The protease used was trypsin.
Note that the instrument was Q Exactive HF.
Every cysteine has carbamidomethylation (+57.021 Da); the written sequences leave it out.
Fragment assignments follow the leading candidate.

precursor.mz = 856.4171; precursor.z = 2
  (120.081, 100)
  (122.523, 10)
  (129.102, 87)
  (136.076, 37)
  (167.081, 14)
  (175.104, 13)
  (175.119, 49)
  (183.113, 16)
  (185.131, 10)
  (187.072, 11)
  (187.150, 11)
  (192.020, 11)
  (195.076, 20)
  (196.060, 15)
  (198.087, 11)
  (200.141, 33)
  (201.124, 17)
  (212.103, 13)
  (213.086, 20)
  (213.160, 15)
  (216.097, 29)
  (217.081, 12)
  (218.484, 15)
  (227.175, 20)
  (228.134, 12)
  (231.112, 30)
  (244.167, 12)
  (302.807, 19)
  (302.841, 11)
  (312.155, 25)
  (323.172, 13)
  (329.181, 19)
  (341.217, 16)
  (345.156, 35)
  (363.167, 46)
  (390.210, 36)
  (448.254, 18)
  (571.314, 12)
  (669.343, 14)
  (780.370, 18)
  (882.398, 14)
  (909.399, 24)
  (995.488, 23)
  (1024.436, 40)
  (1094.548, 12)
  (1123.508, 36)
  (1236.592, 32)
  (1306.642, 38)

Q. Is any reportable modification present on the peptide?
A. No modification to report.

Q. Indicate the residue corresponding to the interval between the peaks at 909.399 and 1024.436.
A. Measured gap 115.037 versus residue mass 115.027: a match to aspartate (D).

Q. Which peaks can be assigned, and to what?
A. [(175.119, "y1 +R"), (390.210, "y3 +TN"), (780.370, "y6 +FQD"), (909.399, "y7 +E"), (1024.436, "y8 +D"), (1123.508, "y9 +V"), (1236.592, "y10 +L"), (363.167, "b3 +FTN"), (231.112, "b2-18"), (345.156, "b3-18"), (198.087, "internal-TN-18"), (200.141, "internal-NI-28"), (213.160, "internal-LV"), (216.097, "internal-TN"), (217.081, "internal-DT"), (227.175, "internal-IL"), (228.134, "internal-NI"), (329.181, "internal-TNI"), (341.217, "internal-NIL"), (120.081, "imm. F")]

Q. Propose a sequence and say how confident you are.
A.
  FTNILVDEFQDTNR [99%]

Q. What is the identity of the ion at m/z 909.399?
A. That peak, m/z 909.399, is y7: the last 7 residues (EFQDTNR), charge 1+.

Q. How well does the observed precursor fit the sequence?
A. Calculated m/z: 856.4179; error: -1.0 ppm.

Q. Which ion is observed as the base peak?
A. m/z 120.081 is identified as imm. F, representing the immonium ion of phenylalanine.

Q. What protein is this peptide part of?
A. DNA helicase II (uvrD, B4F1Y1, Proteus mirabilis), residues 214 to 227.